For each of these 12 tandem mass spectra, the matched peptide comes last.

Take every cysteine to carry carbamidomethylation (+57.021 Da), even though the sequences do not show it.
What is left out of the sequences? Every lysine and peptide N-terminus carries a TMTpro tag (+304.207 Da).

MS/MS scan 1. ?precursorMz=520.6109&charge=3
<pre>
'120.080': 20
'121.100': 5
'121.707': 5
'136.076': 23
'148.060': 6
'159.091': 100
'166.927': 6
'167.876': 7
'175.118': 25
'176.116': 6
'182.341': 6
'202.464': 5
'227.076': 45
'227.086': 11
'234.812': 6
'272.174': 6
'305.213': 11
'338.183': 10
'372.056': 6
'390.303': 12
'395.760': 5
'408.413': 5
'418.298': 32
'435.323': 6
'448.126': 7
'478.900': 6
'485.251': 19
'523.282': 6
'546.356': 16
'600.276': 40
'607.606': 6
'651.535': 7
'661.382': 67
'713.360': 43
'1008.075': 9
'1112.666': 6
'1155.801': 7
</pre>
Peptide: LQDWIDFYR
Est. probability: 0.99
Other contenders: n/a
Modified residues: only the fixed ones; Molecular formula: C68[13C]7H107N15[15N]2O19; Intensity explained: 69%; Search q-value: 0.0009
Fragment matches: 120.080 (immonium F), 136.076 (immonium Y), 159.091 (immonium W), 175.118 (y1), 305.213 (whole tag), 338.183 (y2), 390.303 (a1), 418.298 (b1), 485.251 (y3), 546.356 (b2), 600.276 (y4), 661.382 (b3), 713.360 (y5)

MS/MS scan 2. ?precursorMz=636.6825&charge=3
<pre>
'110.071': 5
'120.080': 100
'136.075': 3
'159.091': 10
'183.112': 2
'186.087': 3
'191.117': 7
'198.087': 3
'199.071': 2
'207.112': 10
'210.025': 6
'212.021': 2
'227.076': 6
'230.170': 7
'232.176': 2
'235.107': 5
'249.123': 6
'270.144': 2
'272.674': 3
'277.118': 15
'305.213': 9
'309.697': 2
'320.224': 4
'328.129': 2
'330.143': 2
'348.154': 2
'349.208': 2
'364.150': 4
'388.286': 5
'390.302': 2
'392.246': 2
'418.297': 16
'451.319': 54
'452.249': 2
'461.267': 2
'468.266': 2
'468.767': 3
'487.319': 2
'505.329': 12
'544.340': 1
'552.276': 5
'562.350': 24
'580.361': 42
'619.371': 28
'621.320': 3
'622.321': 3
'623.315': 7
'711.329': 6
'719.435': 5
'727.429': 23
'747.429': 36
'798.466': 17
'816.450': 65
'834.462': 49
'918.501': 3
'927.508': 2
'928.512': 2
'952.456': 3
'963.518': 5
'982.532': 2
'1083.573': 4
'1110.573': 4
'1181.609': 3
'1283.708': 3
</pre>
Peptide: LSGGQSFEAFEK
Est. probability: 0.99
Other contenders: n/a
Modified residues: only the fixed ones; Molecular formula: C74[13C]14H136N16[15N]4O26; Intensity explained: 82%; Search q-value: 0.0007
Fragment matches: 120.080 (immonium F), 186.087 (int(GQ)), 207.112 (int(SF-28)), 235.107 (int(SF)), 249.123 (int(FE-28)), 277.118 (int(FE)), 305.213 (whole tag), 330.143 (int(SGGQ)), 348.154 (int(FEA)), 364.150 (int(SFE)), 390.302 (a1), 418.297 (b1), 451.319 (y1), 487.319 (b2-18), 505.329 (b2), 544.340 (b3-18), 562.350 (b3), 580.361 (y2), 619.371 (b4), 719.435 (a5), 727.429 (y3), 747.429 (b5), 798.466 (y4), 816.450 (b6-18), 834.462 (b6), 927.508 (y5), 963.518 (b7-18), 1110.573 (b8), 1181.609 (b9)

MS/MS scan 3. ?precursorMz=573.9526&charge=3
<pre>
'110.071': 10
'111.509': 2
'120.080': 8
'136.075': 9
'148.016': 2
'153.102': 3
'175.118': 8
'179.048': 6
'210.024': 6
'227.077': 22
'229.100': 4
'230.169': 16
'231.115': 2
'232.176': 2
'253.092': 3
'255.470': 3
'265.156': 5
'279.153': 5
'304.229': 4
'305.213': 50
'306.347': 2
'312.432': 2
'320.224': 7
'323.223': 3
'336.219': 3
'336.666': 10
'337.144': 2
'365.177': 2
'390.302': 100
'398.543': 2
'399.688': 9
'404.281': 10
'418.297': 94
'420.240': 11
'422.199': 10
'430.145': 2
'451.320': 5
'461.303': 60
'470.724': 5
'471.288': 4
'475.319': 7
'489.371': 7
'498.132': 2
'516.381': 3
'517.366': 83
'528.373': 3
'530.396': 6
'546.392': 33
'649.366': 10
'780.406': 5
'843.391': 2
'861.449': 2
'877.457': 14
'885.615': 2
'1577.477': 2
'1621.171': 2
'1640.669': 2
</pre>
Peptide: DHDGNPMVLFDR
Est. probability: 0.90
Other contenders: n/a
Modified residues: only the fixed ones; Molecular formula: C68[13C]7H115N19[15N]2O23S; Intensity explained: 22%; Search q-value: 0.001
Fragment matches: 110.071 (immonium H), 120.080 (immonium F), 175.118 (y1), 279.153 (b2^2), 305.213 (whole tag), 336.666 (b3^2), 365.177 (b4^2), 420.240 (b1), 422.199 (b5^2), 470.724 (b6^2), 649.366 (y5), 780.406 (y6), 843.391 (b5), 877.457 (y7)

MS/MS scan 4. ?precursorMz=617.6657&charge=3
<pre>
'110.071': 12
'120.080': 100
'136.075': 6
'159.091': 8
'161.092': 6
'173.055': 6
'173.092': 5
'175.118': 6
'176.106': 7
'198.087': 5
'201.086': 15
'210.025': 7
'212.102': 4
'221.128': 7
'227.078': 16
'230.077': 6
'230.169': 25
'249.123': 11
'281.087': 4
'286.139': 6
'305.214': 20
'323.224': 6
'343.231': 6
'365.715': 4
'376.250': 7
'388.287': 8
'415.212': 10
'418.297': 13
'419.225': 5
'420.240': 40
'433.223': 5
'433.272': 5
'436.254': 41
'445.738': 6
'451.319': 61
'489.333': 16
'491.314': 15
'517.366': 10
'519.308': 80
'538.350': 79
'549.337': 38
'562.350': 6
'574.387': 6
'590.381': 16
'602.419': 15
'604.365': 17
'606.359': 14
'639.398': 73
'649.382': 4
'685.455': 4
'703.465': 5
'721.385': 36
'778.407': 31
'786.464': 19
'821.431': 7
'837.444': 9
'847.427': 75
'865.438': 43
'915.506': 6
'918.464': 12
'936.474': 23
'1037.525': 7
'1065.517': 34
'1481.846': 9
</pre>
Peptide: MLGDGSAEFTSK
Est. probability: 0.99
Other contenders: n/a
Modified residues: only the fixed ones; Molecular formula: C68[13C]14H133N15[15N]4O26S; Intensity explained: 64%; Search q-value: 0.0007
Fragment matches: 120.080 (immonium F), 173.055 (int(GD)), 173.092 (int(AE-28)), 201.086 (int(AE)), 221.128 (int(FT-28)), 230.077 (int(GDG)), 249.123 (int(FT)), 286.139 (int(LGD)), 305.214 (whole tag), 436.254 (b1), 451.319 (y1), 538.350 (y2), 549.337 (b2), 606.359 (b3), 639.398 (y3), 721.385 (b4), 778.407 (b5), 786.464 (y4), 837.444 (a6), 847.427 (b6-18), 865.438 (b6), 915.506 (y5), 918.464 (b7-18), 936.474 (b7), 1037.525 (a8), 1065.517 (b8)

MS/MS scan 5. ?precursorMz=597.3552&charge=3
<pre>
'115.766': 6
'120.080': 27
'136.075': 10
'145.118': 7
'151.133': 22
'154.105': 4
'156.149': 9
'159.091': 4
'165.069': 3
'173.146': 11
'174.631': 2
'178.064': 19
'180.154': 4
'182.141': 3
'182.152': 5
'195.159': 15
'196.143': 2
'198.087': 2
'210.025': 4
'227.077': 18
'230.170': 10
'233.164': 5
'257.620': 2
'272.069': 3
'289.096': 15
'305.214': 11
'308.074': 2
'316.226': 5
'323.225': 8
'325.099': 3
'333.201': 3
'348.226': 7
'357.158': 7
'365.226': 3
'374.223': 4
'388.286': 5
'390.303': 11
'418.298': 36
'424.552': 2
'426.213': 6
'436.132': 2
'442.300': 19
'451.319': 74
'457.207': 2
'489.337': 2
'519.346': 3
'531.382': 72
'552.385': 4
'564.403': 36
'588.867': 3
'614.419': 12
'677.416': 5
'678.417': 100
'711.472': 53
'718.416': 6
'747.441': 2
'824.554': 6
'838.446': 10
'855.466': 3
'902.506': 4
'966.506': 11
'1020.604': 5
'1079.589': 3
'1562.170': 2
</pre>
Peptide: ILM[Oxidation]CQIFLK
Est. probability: 0.99
Other contenders: n/a
Modified residues: oxidation on M3; Molecular formula: C70[13C]14H142N14[15N]4O19S2; Intensity explained: 63%; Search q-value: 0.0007
Fragment matches: 120.080 (immonium F), 289.096 (int(CQ)), 305.214 (whole tag), 308.074 (int(M[Oxidation]C)), 390.303 (a1), 418.298 (b1), 436.132 (int(M[Oxidation]CQ)), 451.319 (y1), 531.382 (b2), 564.403 (y2), 614.419 (b3-64), 678.417 (b3), 711.472 (y3), 824.554 (y4), 838.446 (b4), 902.506 (b5-64), 966.506 (b5), 1079.589 (b6)

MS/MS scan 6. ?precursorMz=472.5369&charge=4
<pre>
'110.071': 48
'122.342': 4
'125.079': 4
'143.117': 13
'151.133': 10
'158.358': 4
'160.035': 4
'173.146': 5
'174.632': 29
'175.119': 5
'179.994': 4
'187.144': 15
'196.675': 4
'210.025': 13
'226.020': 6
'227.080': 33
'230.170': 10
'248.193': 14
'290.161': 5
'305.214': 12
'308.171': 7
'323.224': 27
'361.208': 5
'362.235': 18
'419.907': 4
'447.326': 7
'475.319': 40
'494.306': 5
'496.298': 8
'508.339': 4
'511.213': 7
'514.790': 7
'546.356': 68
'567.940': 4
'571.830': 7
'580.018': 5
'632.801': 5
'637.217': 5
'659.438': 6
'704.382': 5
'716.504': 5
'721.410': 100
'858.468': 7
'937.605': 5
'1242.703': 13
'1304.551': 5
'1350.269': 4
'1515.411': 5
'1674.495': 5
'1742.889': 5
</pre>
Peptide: GLAVTIGLHPQHLAR
Est. probability: 0.99
Other contenders: n/a
Modified residues: only the fixed ones; Molecular formula: C79[13C]7H144N24[15N]2O21; Intensity explained: 55%; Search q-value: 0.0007
Fragment matches: 110.071 (immonium H), 175.119 (y1), 305.214 (whole tag), 308.171 (int(GLH)), 361.208 (y6^2), 362.235 (b1), 447.326 (a2), 475.319 (b2), 496.298 (y4), 514.790 (y9^2), 546.356 (b3), 704.382 (y6-17), 721.410 (y6), 858.468 (y7), 1242.703 (y11)

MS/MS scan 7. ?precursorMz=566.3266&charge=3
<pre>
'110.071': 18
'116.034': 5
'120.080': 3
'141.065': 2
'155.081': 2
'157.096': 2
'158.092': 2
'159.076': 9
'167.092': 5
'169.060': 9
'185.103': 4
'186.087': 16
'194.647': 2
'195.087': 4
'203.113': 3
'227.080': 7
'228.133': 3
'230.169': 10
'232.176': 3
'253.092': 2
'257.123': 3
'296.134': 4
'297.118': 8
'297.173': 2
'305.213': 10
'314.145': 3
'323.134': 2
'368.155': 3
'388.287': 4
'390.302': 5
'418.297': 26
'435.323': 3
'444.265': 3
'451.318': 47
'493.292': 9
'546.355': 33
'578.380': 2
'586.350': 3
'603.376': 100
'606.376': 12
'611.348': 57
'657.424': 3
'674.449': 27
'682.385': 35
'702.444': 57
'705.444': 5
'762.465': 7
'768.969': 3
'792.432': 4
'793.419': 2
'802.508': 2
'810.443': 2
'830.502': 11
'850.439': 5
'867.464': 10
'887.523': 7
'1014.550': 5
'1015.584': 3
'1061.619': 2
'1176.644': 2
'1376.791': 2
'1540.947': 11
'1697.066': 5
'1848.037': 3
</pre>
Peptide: LQGVQGQACK
Est. probability: 0.99
Other contenders: n/a
Modified residues: only the fixed ones; Molecular formula: C60[13C]14H127N17[15N]4O21S; Intensity explained: 72%; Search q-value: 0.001
Fragment matches: 157.096 (int(GV)), 158.092 (int(QG-28)), 186.087 (int(QG)), 228.133 (int(VQ)), 257.123 (int(GQA)), 305.213 (whole tag), 314.145 (int(QGQ)), 390.302 (a1), 418.297 (b1), 451.318 (y1), 546.355 (b2), 586.350 (b3-17), 603.376 (b3), 611.348 (y2), 674.449 (a4), 682.385 (y3), 702.444 (b4), 792.432 (y4-18), 793.419 (y4-17), 802.508 (a5), 810.443 (y4), 830.502 (b5), 850.439 (y5-17), 867.464 (y5), 887.523 (b6), 1015.584 (b7)

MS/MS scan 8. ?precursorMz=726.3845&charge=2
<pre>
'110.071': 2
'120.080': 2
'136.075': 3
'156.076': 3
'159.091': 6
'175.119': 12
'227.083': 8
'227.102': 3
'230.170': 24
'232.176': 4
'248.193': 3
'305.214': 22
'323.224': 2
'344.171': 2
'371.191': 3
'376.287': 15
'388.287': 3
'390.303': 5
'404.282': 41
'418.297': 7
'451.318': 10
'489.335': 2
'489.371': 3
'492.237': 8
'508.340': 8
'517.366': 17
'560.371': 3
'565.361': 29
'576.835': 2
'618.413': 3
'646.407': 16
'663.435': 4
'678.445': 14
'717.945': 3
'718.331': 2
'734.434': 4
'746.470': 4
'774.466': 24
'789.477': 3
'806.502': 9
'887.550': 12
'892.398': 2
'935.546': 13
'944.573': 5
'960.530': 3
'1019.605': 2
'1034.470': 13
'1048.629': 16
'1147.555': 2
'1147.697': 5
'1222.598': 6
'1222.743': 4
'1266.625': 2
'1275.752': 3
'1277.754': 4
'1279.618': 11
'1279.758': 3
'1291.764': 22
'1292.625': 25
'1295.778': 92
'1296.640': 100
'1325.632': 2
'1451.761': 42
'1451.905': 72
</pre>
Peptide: IAASSPEMWR
Est. probability: 0.90
Other contenders: n/a
Modified residues: only the fixed ones; Molecular formula: C58[13C]7H103N15[15N]2O18S; Intensity explained: 16%; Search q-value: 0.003
Fragment matches: 159.091 (immonium W), 175.119 (y1), 305.214 (whole tag), 344.171 (y2-17), 390.303 (a1), 418.297 (b1), 489.335 (b2), 492.237 (y3), 560.371 (b3), 718.331 (y5), 734.434 (b5), 892.398 (y7), 960.530 (b7), 1034.470 (y9), 1451.761 (prec)

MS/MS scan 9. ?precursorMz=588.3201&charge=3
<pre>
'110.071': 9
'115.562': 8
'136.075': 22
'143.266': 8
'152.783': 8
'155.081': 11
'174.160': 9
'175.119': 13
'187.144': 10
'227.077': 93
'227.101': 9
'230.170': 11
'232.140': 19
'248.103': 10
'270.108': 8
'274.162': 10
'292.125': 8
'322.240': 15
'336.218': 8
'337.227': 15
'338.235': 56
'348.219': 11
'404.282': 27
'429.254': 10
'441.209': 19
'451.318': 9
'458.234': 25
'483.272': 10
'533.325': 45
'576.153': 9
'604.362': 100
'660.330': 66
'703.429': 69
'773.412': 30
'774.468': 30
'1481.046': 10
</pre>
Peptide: VEAVATDITTPEGR
Est. probability: 0.99
Other contenders: n/a
Modified residues: only the fixed ones; Molecular formula: C69[13C]7H128N18[15N]2O27; Intensity explained: 54%; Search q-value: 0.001
Fragment matches: 175.119 (y1), 227.101 (int(PE)), 232.140 (y2), 404.282 (b1), 441.209 (y4-17), 458.234 (y4), 533.325 (b2), 604.362 (b3), 660.330 (y6), 703.429 (b4), 773.412 (y7), 774.468 (b5)

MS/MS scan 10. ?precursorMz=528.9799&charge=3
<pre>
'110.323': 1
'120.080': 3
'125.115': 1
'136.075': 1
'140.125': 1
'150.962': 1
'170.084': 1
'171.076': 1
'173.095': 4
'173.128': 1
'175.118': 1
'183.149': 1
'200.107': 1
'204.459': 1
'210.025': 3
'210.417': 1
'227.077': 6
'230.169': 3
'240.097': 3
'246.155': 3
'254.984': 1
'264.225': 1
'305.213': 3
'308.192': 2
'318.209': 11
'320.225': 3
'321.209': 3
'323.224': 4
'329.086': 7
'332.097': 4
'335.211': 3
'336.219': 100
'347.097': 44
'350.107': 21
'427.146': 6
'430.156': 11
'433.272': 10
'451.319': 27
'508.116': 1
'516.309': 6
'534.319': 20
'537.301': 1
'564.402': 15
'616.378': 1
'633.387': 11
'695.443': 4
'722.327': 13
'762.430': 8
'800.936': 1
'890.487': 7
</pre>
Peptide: QTVEQMLK
Est. probability: 0.99
Other contenders: n/a
Modified residues: only the fixed ones; Molecular formula: C57[13C]14H123N13[15N]4O20S; Intensity explained: 28%; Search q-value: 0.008
Fragment matches: 305.213 (whole tag), 433.272 (b1), 451.319 (y1), 516.309 (b2-18), 534.319 (b2), 564.402 (y2), 633.387 (b3), 695.443 (y3), 762.430 (b4), 890.487 (b5)

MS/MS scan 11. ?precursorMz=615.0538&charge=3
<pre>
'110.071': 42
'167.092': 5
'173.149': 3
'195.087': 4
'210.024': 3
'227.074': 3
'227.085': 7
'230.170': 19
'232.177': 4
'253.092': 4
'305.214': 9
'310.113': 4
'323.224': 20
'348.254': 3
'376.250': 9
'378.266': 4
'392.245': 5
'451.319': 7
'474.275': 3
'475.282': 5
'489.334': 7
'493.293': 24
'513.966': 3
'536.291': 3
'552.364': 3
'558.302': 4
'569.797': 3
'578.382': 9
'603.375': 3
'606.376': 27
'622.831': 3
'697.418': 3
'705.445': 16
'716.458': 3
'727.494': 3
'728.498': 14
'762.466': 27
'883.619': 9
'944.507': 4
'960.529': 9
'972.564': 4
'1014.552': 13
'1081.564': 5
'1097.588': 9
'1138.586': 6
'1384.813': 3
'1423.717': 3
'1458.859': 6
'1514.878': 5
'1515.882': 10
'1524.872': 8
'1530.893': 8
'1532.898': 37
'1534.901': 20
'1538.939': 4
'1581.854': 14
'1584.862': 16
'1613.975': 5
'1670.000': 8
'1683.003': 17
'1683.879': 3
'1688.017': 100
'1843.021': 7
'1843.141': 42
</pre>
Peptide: ALNLEDKK
Est. probability: 0.90
Other contenders: n/a
Modified residues: only the fixed ones; Molecular formula: C64[13C]21H146N14[15N]6O23; Intensity explained: 15%; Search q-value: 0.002
Fragment matches: 305.214 (whole tag), 348.254 (a1), 376.250 (b1), 451.319 (y1), 489.334 (b2), 603.375 (b3), 716.458 (b4), 883.619 (y2), 960.529 (b6), 1843.141 (prec)

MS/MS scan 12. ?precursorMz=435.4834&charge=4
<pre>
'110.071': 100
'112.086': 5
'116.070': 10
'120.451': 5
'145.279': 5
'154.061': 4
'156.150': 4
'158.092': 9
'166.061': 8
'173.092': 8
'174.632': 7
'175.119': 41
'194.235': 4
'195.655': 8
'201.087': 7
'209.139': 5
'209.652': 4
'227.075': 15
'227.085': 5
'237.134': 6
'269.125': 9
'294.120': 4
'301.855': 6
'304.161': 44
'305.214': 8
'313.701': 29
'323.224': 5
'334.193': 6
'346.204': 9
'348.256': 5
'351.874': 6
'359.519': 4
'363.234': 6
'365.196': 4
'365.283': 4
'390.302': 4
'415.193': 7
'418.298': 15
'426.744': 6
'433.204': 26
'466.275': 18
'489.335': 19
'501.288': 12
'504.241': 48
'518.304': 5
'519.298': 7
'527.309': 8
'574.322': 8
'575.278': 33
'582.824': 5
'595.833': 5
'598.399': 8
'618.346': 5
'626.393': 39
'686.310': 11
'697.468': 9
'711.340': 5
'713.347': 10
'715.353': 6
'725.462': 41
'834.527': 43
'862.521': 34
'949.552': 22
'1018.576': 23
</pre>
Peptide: IAHVHSSQAAEER
Est. probability: 0.99
Other contenders: n/a
Modified residues: only the fixed ones; Molecular formula: C67[13C]7H120N22[15N]2O24; Intensity explained: 76%; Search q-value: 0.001
Fragment matches: 110.071 (immonium H), 112.086 (immonium R-17), 158.092 (y1-17), 173.092 (int(AE-28)), 175.119 (y1), 201.087 (int(AE)), 209.139 (int(HV-28)), 237.134 (int(HV)), 304.161 (y2), 305.214 (whole tag), 313.701 (b3^2), 363.234 (b4^2), 390.302 (a1), 415.193 (y3-18), 418.298 (b1), 433.204 (y3), 466.275 (b6-18^2), 489.335 (b2), 504.241 (y4), 575.278 (y5), 582.824 (b8^2), 598.399 (a3), 618.346 (b9^2), 626.393 (b3), 686.310 (y6-17), 697.468 (a4), 725.462 (b4), 834.527 (a5), 862.521 (b5), 949.552 (b6), 1018.576 (b7-18)

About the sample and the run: Protein digestion was performed with trypsin. Analysis was carried out on Orbitrap Exploris 480. Where isotope peaks gave a fragment's charge, it was converted to its singly charged m/z.